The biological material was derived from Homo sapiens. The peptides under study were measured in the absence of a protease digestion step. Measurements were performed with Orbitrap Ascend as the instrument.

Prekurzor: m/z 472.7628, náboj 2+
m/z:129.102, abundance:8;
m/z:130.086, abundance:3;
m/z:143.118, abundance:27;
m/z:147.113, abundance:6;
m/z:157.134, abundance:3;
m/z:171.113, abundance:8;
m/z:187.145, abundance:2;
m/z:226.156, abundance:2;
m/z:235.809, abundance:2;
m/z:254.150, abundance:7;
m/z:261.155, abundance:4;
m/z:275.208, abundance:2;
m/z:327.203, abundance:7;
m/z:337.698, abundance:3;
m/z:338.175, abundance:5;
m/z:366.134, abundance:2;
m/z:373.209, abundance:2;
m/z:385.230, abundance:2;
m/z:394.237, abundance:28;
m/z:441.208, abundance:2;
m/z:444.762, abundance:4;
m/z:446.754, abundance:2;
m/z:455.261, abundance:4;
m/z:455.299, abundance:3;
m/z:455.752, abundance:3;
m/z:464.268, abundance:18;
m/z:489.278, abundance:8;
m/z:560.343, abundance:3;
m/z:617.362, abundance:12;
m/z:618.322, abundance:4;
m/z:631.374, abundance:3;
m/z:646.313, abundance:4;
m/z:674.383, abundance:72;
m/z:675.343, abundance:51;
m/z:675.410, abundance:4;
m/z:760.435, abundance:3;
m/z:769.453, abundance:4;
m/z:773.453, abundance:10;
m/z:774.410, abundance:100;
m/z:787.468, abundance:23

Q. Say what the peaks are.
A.
147.113	y1
489.278	y4
618.322	y5
675.343	y6
338.175	y6^2
774.410	y7
171.113	b2
327.203	b4
129.102	y1-H2O
130.086	y1-NH3
143.118	a2

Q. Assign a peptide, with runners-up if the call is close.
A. AVVGEGREK
Posterior probability: 99%